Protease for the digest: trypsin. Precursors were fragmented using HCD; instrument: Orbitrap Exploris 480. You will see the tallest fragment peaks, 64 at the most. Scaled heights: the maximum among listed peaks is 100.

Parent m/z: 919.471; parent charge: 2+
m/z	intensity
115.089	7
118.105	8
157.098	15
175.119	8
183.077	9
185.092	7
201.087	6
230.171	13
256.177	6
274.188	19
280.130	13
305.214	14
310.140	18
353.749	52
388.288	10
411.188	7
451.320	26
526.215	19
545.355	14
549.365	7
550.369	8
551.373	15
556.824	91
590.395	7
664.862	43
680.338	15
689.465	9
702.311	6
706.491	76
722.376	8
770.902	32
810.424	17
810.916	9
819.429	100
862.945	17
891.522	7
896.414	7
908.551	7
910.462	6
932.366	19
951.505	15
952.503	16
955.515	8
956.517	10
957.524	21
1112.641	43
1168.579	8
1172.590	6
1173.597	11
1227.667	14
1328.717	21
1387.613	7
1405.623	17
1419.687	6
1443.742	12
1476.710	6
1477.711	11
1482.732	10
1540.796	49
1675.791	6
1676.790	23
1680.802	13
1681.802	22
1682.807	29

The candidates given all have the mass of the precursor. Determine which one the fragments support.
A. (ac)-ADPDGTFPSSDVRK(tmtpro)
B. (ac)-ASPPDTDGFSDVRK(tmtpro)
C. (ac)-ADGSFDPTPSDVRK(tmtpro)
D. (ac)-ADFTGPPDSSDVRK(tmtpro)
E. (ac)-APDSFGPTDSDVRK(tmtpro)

B fits best.

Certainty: almost certain
Peaks accounted for: 157.098 = int. SP-CO | 183.077 = b2-H2O | 185.092 = int. SP | 201.087 = b2 | 256.177 = int. VR | 280.130 = b3-H2O | 305.214 = intact tag | 310.140 = int. PPD | 411.188 = int. PPDT | 451.320 = y1 | 526.215 = int. PPDTD | 556.824 = y7²⁺ | 590.395 = y2-NH3 | 664.862 = y9²⁺ | 689.465 = y3-NH3 | 706.491 = y3 | 722.376 = y10²⁺ | 770.902 = y11²⁺ | 810.424 = y12-H2O²⁺ | 810.916 = y12-NH3²⁺ | 819.429 = y12²⁺ | 862.945 = y13²⁺ | 891.522 = y5-NH3 | 908.551 = y5 | 910.462 = precursor-H2O²⁺ | 1112.641 = y7 | 1227.667 = y8 | 1328.717 = y9 | 1387.613 = b13 | 1443.742 = y10 | 1540.796 = y11